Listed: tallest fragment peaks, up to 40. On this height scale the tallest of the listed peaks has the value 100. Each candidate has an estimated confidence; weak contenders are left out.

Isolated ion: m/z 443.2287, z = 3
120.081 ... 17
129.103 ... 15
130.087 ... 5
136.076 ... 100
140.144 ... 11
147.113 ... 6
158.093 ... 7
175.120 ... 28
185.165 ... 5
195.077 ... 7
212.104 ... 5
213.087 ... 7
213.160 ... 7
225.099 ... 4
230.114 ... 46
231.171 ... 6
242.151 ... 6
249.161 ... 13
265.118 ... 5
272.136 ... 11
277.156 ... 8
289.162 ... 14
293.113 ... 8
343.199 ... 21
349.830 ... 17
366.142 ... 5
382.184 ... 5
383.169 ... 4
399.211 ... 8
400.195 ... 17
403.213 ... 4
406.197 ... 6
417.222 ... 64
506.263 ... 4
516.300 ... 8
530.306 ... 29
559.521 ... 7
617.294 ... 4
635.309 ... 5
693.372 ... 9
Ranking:
1) TQLYEYLQNR	near certain
PTMs: none
Calculated mass: 1326.6568 Da
Bond coverage: 8 of 9
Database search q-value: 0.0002
Protein's organism: Homo sapiens
Precursor neutral mass: 1326.664 Da
Stretches of unproven order: T1-Q2
Identified fragments: imm(Y) (136.076), y1-NH3+ (158.093), y1+ (175.120), b2-H2O+ (212.104), b2-NH3+ (213.087), b2+ (230.114), int(QL) (242.151), int(LY-CO) (249.161), int(YE-CO) (265.118), y2-NH3+ (272.136), int(LY) (277.156), y2+ (289.162), int(YE) (293.113), b3+ (343.199), y3-H2O+ (399.211), y3-NH3+ (400.195), int(LYE) (406.197), y3+ (417.222), b4+ (506.263), y4+ (530.306), b5-H2O+ (617.294), b5+ (635.309), y5+ (693.372)

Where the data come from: The material is from Homo sapiens. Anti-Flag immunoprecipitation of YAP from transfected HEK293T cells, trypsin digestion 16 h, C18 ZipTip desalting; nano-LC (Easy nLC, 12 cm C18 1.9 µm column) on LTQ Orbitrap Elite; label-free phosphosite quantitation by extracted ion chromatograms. Proteins were subjected to digestion with trypsin. Measured on LTQ Orbitrap Elite (HCD).